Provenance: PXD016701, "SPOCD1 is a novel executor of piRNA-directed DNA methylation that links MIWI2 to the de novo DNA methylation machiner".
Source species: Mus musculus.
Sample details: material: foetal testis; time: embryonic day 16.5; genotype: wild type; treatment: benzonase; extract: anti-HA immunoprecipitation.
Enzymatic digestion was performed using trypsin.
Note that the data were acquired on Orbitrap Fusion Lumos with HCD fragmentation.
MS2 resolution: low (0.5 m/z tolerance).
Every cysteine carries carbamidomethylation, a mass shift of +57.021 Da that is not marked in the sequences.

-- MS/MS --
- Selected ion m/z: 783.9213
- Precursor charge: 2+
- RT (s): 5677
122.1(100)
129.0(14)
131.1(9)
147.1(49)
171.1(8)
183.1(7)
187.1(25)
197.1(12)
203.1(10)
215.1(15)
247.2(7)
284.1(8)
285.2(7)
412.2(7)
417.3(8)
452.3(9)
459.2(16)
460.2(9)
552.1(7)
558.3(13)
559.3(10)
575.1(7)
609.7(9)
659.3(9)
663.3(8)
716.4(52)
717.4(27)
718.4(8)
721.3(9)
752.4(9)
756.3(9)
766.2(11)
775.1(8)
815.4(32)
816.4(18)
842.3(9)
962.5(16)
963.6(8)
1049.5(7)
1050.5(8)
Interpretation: LTSDTSFVGTVGALAK (0.99)
Modifications: none
Precursor error: -1.3 ppm
Share of listed intensity explained: 55%
Backbone bonds with an ion: 10 of 15
Observed mass: 1565.828 Da
Residues the ladder does not order: L1-T2, S3-D4, G12-A15
Explained peaks: [(716.4, "y8"), (147.1, "y1"), (815.4, "y9"), (717.4, "y8 isotope"), (187.1, "a2"), (816.4, "y9 isotope"), (459.2, "y5"), (962.5, "y10"), (215.1, "b2"), (129.0, "y1-H2O"), (558.3, "y6"), (197.1, "b2-H2O"), (659.3, "y7"), (752.4, "b7"), (417.3, "b4"), (284.1, "b3-H2O"), (963.6, "y10 isotope"), (1049.5, "y11")]